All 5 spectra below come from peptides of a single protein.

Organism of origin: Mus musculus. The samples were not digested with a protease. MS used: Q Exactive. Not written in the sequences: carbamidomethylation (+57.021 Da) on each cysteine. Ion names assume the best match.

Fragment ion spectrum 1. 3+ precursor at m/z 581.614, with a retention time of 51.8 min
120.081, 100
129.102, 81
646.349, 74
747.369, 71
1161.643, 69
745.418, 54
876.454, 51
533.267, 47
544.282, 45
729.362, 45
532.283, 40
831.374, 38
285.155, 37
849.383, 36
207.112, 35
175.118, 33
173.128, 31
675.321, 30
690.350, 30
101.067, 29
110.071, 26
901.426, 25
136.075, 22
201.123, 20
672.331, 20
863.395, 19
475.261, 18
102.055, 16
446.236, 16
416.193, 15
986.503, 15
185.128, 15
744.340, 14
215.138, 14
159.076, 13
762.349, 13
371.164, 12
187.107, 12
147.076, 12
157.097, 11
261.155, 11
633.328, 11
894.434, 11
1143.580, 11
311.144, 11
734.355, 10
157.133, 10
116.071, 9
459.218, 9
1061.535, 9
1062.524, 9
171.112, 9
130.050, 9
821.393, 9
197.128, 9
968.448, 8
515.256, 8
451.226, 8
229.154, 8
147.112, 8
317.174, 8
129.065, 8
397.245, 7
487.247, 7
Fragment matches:
ion	m/z
y1 +R	175.118
y5	475.261
y6 +G	532.283
y7 +T	633.328
y8 +G	690.350
y9 +G	747.369
y10 +F	894.434
b5	544.282
b6 +M	675.321
b7 +S	762.349
b8 +S	849.383
y6-17	515.256
y9-18	729.362
b7-18	744.340
b8-18	831.374
b8-18^2	416.193
a7	734.355
a8	821.393
F immonium	120.081
Candidate: RQTSAMSSFGGTGGGSVR
Reliability: confident, 99%

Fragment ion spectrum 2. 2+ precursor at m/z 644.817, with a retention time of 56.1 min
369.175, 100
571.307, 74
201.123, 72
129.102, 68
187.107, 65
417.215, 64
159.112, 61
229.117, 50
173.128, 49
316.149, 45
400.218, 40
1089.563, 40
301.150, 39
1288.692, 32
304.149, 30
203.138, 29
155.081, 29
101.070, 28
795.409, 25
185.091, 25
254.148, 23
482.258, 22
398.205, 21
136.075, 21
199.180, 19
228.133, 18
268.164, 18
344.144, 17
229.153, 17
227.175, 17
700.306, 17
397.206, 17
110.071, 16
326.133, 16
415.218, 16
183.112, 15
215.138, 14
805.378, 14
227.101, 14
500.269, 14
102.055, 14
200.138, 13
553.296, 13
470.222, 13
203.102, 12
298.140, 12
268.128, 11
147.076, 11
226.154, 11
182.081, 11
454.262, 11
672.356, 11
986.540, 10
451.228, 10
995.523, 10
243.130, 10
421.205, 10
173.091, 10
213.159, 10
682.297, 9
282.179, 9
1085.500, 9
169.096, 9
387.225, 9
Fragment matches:
ion	m/z
y2 +LA	203.138
y6	571.307
y7 +T	672.356
b2 +SV	187.107
b3 +E	316.149
b4 +V	415.218
y6-18	553.296
b2-18	169.096
b3-18	298.140
b4-18	397.206
b7-18	700.306
a2	159.112
a4	387.225
PGV internal	254.148
EVD-18 internal	326.133
EVD internal	344.144
PGVD internal	369.175
PGVDL internal	482.258
E immonium	102.055
Candidate: SVEVDSTPGVDLA
Reliability: confident, 99%

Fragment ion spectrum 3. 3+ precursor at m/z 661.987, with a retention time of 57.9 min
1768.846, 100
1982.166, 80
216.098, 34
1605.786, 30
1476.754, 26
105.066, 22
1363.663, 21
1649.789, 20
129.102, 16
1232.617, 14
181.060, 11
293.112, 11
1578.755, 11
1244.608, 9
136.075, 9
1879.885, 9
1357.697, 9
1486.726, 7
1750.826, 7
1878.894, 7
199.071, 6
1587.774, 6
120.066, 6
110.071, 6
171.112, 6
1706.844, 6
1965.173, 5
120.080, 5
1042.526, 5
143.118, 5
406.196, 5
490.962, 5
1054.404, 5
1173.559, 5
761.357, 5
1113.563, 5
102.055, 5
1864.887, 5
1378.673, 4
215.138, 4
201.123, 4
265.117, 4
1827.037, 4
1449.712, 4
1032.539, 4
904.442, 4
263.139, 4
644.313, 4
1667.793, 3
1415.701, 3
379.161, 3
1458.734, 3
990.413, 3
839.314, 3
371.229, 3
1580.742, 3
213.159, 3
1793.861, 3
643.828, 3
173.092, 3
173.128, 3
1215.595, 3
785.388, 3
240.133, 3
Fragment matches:
ion	m/z
y1 +T	120.066
y8	904.442
y9 +K	1032.539
y11 +AE	1232.617
y12 +M	1363.663
y13 +I	1476.754
y14 +E	1605.786
y15 +Y	1768.846
b2 +SQ	216.098
b3 +Y	379.161
b15	1793.861
b16 +A	1864.887
y1-18	102.055
y2-18	173.092
y11-17	1215.595
y13-18	1458.734
y14-18	1587.774
y15-18	1750.826
y16-18	1878.894
y16-17	1879.885
b2-17	199.071
YE-28 internal	265.117
YE internal	293.112
YEI internal	406.196
Y immonium	136.075
Candidate: SQYEIMAEKNRKDAEAT
Reliability: confident, 99%

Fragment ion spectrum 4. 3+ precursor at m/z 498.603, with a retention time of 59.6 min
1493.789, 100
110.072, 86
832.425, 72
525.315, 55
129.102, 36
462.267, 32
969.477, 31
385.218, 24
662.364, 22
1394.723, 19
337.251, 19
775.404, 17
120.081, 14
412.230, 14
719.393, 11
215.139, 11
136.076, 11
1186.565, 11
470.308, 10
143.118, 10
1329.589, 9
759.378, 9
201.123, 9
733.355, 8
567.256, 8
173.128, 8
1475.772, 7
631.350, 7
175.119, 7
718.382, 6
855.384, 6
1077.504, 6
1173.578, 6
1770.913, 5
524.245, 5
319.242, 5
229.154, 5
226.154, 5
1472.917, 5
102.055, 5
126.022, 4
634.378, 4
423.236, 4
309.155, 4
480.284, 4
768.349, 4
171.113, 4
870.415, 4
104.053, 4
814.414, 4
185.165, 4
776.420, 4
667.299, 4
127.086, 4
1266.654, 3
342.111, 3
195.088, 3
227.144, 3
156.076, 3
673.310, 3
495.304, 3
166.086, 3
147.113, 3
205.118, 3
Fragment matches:
ion	m/z
y2 +SV	205.118
y7	631.350
y8 +S	718.382
y9 +G	775.404
y10 +G	832.425
y11 +H	969.477
y14 +PSI	1266.654
b4	412.230
b5 +I	525.315
b6 +H	662.364
b7 +G	719.393
b8 +G	776.420
y10-18	814.414
b8-17	759.378
b13-17	1173.578
a6	634.378
parent	1493.789
SI-28 internal	173.128
HG internal	195.088
SI internal	201.123
H immonium	110.072
Candidate: RAPSIHGGSGGRGVSV
Reliability: confident, 99%

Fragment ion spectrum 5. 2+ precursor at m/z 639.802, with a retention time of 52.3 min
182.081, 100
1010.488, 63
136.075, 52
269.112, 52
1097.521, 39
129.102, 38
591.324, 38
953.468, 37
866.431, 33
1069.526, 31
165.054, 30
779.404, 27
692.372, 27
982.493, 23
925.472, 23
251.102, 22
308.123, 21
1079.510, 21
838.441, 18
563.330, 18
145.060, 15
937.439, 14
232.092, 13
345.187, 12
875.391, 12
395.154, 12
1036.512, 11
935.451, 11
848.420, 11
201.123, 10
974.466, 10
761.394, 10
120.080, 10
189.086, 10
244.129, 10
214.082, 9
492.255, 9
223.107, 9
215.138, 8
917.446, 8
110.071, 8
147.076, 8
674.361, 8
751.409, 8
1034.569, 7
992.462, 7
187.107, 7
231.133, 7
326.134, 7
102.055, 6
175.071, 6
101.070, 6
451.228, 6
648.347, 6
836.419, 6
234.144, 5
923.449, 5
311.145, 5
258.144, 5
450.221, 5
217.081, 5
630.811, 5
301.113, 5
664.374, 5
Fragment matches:
ion	m/z
y1 +Y	182.081
y2 +S	269.112
y3 +G	326.134
b2 +ST	189.086
b3 +R	345.187
b4 +F	492.255
b5 +V	591.324
b6 +T	692.372
b7 +S	779.404
b8 +S	866.431
b9 +S	953.468
b10 +G	1010.488
b11 +S	1097.521
y2-18	251.102
y3-18	308.123
y4-18	395.154
b6-18	674.361
b7-18	761.394
b8-18	848.420
b9-18	935.451
b11-18	1079.510
a5	563.330
a6	664.374
a7	751.409
a8	838.441
a9	925.472
a10	982.493
a11	1069.526
SG internal	145.060
SS-28 internal	147.076
SS internal	175.071
VT internal	201.123
SSG-18 internal	214.082
SSG internal	232.092
F immonium	120.080
Y immonium	136.075
Candidate: STRFVTSSSGSY
Reliability: confident, 99%

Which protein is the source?
Keratin, type I cytoskeletal 19 (Krt19, P19001).

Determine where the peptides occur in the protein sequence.
RQTSAMSSFGGTGGGSVR (7-24), RAPSIHGGSGGRGVSV (32-47), STRFVTSSSGSY (49-60), SVEVDSTPGVDLA (237-249), SQYEIMAEKNRKDAEAT (257-273).

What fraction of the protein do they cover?
covered=76; length=403 residues; coverage=19%